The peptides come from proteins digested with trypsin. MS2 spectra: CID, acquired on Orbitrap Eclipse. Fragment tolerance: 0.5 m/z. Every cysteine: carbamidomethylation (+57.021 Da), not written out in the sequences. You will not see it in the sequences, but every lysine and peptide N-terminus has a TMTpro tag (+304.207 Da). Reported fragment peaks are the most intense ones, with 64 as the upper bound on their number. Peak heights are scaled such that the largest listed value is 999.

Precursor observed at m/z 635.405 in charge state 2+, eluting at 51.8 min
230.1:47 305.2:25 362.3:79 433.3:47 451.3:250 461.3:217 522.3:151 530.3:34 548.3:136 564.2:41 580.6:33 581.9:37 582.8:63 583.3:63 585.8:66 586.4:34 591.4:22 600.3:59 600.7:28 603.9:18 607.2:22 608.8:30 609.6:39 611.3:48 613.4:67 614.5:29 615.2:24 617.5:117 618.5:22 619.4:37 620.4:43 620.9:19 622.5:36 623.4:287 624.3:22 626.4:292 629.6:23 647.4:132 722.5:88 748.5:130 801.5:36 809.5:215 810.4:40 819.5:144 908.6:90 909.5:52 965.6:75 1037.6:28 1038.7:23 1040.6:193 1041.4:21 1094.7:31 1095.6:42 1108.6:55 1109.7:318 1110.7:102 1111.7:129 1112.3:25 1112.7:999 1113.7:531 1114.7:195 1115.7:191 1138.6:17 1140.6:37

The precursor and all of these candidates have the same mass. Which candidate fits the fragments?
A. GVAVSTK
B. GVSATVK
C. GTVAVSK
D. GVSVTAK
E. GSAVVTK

Candidate D. Matched ions (b and y): 6 for A, 9 for B, 4 for C, 12 for D and 5 for E.

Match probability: 0.99
Fragment ions:
626.4,parent-H2O++
623.4,y3+
451.3,y1+
461.3,b2+
809.5,y5+
522.3,y2+
819.5,b6+
548.3,b3+
647.4,b4+
748.5,b5+
908.6,y6+
722.5,y4+
362.3,b1+
909.5,y6+ isotope
810.4,y5+ isotope
619.4,a4+
801.5,b6-H2O+
530.3,b3-H2O+
624.3,y3+ isotope